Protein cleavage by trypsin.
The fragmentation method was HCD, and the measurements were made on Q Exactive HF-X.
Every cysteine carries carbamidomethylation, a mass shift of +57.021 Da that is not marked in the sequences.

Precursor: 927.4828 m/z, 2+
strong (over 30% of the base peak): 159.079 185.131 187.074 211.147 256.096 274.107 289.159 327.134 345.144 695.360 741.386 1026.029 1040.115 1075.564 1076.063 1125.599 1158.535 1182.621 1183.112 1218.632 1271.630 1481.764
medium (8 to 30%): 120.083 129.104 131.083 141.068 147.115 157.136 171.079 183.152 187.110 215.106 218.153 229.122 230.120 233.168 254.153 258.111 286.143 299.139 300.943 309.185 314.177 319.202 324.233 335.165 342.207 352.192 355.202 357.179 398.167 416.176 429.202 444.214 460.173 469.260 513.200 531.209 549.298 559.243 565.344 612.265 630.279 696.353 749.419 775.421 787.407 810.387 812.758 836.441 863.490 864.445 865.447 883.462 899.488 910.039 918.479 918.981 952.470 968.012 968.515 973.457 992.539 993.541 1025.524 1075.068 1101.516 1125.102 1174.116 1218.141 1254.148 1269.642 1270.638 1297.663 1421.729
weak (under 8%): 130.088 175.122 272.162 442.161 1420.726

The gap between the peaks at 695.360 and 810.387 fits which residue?
The peaks are 115.027 apart, matching aspartate (D) with residue mass 115.027.

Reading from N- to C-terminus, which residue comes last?
Arginine (R).

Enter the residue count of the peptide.
It contains 16 residues.

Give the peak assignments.
695.360 [y5], 1158.535 [y9], 1271.630 [y10], 1481.764 [y12], 741.386 [y12(2+)], 185.131 [b2], 918.981 [precursor-NH3(2+)], 157.136 [a2], 355.202 [b4-H2O], 286.143 [internal-STP], 254.153 [b3-H2O], 120.083 [imm(F)], 973.457 [y7], 918.479 [precursor-H2O(2+)], 324.233 [internal-PII], 1101.516 [y8], 883.462 [y15-NH3(2+)], 565.344 [b6-H2O], 469.260 [y3], 810.387 [y6], 175.122 [y1], 272.162 [b3]

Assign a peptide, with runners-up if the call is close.
ALSTPIIGQYDPEFFR 0.90

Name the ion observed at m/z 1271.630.
The ion y10 accounts for m/z 1271.630: the last 10 residues (IGQYDPEFFR), charge 1+.

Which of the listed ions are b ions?
b2 and b3.